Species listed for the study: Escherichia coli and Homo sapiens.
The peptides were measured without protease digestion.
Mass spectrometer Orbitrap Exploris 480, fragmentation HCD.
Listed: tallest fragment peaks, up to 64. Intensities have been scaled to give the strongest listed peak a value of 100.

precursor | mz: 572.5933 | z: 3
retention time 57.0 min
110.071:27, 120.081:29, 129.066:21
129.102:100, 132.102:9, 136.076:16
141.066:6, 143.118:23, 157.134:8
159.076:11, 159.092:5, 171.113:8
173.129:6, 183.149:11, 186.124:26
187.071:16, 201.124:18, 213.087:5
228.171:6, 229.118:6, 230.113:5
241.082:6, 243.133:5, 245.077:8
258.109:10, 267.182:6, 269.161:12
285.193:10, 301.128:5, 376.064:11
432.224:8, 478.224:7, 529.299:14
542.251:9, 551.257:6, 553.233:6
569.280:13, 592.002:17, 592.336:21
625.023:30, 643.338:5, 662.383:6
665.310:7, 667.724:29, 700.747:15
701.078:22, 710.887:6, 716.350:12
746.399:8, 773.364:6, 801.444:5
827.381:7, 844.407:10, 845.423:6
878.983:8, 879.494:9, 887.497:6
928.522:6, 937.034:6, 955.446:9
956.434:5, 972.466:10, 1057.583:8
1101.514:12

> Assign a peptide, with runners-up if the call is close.
AGEEDLEQQFHYHL
Est. probability: 0.99

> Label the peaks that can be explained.
- Imm-H, 110.071
- Imm-F, 120.081
- b2, 129.066
- y1, 132.102
- Imm-Y, 136.076
- a3, 230.113
- b3, 258.109
- y2, 269.161
- y3, 432.224
- y7-NH3^2, 478.224
- y8-H2O^2, 542.251
- y8^2, 551.257
- y4, 569.280
- y10^2, 665.310
- y5, 716.350
- y6-NH3, 827.381
- y6, 844.407
- y7-NH3, 955.446
- y7, 972.466
- y8, 1101.514

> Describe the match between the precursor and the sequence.
The expected m/z is 572.5935, making the error -0.4 ppm.

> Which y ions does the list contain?
y1, y2, y3, y4, y5, y6, y7, y8 and y10.